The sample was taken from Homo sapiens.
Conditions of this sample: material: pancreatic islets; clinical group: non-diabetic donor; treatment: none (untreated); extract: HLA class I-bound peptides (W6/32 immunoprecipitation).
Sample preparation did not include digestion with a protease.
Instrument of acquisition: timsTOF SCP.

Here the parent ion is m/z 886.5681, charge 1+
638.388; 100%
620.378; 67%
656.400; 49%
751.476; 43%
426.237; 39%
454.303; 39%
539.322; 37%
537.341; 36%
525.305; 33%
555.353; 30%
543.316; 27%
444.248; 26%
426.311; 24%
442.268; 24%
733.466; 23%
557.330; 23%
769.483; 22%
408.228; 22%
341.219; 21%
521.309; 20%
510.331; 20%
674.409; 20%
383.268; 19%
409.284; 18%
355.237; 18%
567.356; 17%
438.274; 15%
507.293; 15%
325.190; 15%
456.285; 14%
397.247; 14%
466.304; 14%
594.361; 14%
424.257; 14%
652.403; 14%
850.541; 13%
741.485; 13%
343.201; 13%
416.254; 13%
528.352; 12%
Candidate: VLLGATTLV (55%); alternatively IIQVTTLV (45%)
Measured neutral mass: 885.561 Da
Marked peaks under the best match: 343.20: internal LGAT, 355.24: internal LLGA, 383.27: b_4, 426.31: a_5, 454.30: b_5, 537.34: b_6-H2O, 543.32: y_6-H2O, 555.35: b_6, 638.39: b_7-H2O, 656.40: b_7, 674.41: y_7, 741.49: a_8, 751.48: b_8-H2O, 769.48: b_8